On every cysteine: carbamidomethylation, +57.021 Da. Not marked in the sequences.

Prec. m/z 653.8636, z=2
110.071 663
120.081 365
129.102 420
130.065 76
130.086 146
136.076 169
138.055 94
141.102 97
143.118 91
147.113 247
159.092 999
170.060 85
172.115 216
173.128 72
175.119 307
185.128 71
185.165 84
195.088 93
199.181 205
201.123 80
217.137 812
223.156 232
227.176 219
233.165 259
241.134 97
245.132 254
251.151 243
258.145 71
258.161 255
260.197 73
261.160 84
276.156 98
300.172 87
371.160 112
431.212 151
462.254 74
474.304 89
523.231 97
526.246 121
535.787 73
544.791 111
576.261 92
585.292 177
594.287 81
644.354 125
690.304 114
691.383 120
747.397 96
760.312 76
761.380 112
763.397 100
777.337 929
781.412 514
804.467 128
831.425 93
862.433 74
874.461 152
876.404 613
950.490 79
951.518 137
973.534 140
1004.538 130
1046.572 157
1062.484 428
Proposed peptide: FINQIMLDGKK (confidence 90%)
Molecular formula: C59H99N15O16S
Bond coverage: 4 of 10
From protein: Small ribosomal subunit protein uS7 (rpsG, A0A857DEE8)
Location: 26-36
Species: Dehalobacter restrictus
Precursor neutral mass: 1305.713 Da
Peak identities:
* 147.11 = y1
* 691.38 = y6
* 804.47 = y7
* 1046.57 = y9
* 261.16 = b2
* 129.10 = y1-H2O
* 130.09 = y1-NH3
* 233.17 = a2
* 120.08 = immonium F

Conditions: Source organism: Dehalobacter restrictus. Proteolysis: trypsin. Instrument used: Orbitrap Exploris 480. Fragmentation used: HCD.